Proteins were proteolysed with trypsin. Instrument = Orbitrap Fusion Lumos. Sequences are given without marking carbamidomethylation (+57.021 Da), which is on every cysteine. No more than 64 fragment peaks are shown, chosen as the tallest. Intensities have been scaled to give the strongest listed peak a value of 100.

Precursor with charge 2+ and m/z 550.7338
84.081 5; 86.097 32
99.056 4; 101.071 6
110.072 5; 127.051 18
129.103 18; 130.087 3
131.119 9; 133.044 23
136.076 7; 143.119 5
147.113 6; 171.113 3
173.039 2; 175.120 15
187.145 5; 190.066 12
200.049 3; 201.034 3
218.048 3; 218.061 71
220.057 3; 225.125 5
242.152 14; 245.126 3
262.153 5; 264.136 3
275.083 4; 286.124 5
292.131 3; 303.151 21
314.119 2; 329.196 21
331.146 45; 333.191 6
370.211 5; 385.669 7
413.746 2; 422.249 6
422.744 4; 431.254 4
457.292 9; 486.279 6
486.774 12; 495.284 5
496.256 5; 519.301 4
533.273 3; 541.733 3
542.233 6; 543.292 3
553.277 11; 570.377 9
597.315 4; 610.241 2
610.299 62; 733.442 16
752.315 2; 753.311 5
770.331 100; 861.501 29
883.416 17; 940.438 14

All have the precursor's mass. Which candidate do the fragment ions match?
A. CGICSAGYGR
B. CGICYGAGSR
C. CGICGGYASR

C: CGICGGYASR.

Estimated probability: 0.99
Fragment annotation:
175.120,y1
262.153,y2
333.191,y3
496.256,y4
553.277,y5
610.299,y6
770.331,y7
385.669,y7(2+)
883.416,y8
940.438,y9
218.061,b2
331.146,b3
245.126,y2-NH3
752.315,y7-H2O
753.311,y7-NH3
200.049,b2-H2O
133.044,a1
190.066,a2
303.151,a3
541.733,p-H2O(2+)
143.119,int. GI-CO
171.113,int. GI
275.083,int. CGG
292.131,int. GYA
86.097,L/I immonium
136.076,Y immonium